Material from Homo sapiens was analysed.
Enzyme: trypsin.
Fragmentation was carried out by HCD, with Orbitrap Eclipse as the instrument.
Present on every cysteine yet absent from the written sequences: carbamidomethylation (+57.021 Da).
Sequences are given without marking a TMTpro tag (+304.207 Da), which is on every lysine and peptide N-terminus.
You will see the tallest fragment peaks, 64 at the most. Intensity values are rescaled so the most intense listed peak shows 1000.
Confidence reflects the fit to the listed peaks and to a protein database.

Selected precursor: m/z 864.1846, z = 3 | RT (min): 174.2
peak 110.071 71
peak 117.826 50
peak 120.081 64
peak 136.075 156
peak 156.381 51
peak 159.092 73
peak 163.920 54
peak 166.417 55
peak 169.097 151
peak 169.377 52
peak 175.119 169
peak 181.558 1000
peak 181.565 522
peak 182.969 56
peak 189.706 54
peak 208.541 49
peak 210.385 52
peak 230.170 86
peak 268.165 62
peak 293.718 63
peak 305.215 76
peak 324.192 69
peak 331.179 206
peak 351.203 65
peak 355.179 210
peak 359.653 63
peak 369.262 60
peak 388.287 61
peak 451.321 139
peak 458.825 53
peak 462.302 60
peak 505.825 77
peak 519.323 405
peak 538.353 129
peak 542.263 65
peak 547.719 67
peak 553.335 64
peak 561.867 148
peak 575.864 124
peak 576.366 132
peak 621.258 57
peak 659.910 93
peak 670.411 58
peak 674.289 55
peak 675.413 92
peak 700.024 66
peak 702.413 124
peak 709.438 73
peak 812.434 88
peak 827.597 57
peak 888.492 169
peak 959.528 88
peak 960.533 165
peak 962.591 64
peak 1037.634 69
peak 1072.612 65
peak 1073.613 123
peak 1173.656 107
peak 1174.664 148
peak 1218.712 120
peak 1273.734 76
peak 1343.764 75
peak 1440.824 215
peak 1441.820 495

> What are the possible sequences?
KWNLPAVTIAWLLETAR, probability 0.99

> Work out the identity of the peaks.
b3++ = 519.323, y13 = 1440.824, y7 = 888.492, y1 = 175.119, y10 M+1 = 1174.664, b4++ M+1 = 576.366, y6 = 702.413, b4++ = 575.864, y10 = 1173.656, b6++ = 659.910, y8 = 959.528, cleaved tag = 305.215, y12 = 1343.764, b7++ = 709.438, imm W = 159.092, b3 = 1037.634, y9 = 1072.612, internal PAVTIA = 553.335, internal PAV = 268.165, b2++ = 462.302, b1++ = 369.262

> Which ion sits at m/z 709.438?
The ion at m/z 709.438 is b7++, corresponding to the first 7 residues (KWNLPAV), charge 2+.